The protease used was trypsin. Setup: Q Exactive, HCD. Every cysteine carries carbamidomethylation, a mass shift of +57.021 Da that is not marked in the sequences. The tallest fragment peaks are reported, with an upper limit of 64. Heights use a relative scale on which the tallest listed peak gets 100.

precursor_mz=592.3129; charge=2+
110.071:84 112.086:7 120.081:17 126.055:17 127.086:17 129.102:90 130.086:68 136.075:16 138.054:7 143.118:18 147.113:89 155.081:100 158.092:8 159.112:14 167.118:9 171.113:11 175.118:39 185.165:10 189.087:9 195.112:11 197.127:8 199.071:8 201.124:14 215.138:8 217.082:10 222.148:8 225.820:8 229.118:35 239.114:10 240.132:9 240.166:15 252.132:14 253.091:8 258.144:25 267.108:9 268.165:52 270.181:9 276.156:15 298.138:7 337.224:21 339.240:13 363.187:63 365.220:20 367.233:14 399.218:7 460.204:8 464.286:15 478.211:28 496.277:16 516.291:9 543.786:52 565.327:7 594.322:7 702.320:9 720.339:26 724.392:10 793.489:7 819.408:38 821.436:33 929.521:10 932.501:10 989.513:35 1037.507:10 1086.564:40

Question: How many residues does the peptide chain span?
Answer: Peptide length = 11 residues.

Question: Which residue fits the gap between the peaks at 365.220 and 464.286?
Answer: Spacing 99.066 -> valine (V), residue mass 99.068.

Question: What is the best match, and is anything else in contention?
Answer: PPGIVEIDSEK
Conf.: very high, 99%

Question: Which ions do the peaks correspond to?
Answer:
127.086  internal PG-CO
129.102  y1-H2O
130.086  y1-NH3
143.118  internal GI-CO
147.113  y1
155.081  internal PG
167.118  a2
171.113  internal GI
189.087  internal SE-CO
195.112  b2
199.071  internal SE-H2O
201.124  internal VE-CO
217.082  internal SE
229.118  internal VE
252.132  b3
258.144  y2-H2O
268.165  internal PGI
270.181  internal GIV
276.156  y2
337.224  a4
363.187  y3
365.220  b4
367.233  internal PGIV
460.204  y4-H2O
464.286  b5
478.211  y4
496.277  internal PGIVE
543.786  y10(2+)
720.339  y6
819.408  y7
821.436  b8
932.501  y8
989.513  y9
1037.507  b10
1086.564  y10

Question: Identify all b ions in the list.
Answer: b2, b3, b4, b5, b8 and b10.

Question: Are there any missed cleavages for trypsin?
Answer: Zero.